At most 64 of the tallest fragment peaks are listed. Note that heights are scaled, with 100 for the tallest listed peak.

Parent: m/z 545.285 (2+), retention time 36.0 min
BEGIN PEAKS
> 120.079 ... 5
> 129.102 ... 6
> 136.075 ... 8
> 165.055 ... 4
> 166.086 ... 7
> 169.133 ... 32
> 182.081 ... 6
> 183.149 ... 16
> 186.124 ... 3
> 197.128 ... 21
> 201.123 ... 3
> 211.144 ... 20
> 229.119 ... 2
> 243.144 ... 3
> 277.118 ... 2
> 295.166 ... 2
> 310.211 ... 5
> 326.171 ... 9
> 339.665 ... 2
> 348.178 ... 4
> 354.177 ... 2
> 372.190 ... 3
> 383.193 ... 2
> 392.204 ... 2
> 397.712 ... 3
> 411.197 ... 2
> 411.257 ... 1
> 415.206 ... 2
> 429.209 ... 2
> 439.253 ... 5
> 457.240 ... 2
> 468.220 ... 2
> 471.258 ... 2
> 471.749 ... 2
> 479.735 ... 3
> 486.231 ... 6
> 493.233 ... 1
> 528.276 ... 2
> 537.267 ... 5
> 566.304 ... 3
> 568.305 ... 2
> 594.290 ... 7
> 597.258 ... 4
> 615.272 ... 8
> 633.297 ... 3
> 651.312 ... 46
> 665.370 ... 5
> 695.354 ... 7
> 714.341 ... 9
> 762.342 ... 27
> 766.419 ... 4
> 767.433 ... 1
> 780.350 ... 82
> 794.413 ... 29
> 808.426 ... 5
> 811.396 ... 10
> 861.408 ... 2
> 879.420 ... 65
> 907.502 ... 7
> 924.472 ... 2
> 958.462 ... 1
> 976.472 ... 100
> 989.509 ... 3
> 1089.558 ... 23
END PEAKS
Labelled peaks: 166.09 y1 +F, 537.27 y5, 594.29 y6 +G, 651.31 y7 +G, 780.35 y8 +E, 879.42 y9 +V, 976.47 y10 +P, 211.14 b2 +LP, 310.21 b3 +V, 439.25 b4 +E, 924.47 b10, 277.12 y2-H2O, 633.30 y7-H2O, 762.34 y8-H2O, 861.41 y9-H2O, 958.46 y10-H2O, 479.74 y10-H2O²⁺, 183.15 a2, 411.26 a4, 1089.56 parent, 169.13 int(PV-CO), 186.12 int(GK), 197.13 int(PV), 201.12 int(VE-CO), 229.12 int(VE), 243.14 int(GGK), 326.17 int(PVE), 372.19 int(EGGK), 383.19 int(PVEG), 568.31 int(PVEGGK), 120.08 immonium F
Best match: LPVEGGKGGEF (prob. 0.99)
Formula: C49H76N12O16 | Monoisotopic mass: 1088.5502 Da | Share of listed intensity explained: 76% | Backbone bonds with an ion: 7 of 10 | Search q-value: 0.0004 | Taxon: Homo sapiens

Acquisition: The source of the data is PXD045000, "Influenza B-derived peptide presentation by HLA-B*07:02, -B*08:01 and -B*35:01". The biological source of the sample is Homo sapiens. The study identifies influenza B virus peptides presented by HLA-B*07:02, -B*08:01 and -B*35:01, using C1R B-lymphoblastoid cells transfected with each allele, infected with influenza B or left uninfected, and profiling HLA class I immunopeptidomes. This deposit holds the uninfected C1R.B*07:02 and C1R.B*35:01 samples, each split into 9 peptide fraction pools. Conditions of this sample: strain: C1R.B*35:01; material: B-lymphoblastoid cells; genotype: transfected with HLA-B*35:01; treatment: uninfected; extract: HLA class I peptides immunopurified with W6/32 antibody; fraction: pool 4. The spectra come from peptides that were not subjected to protease digestion. Data were collected on Q Exactive.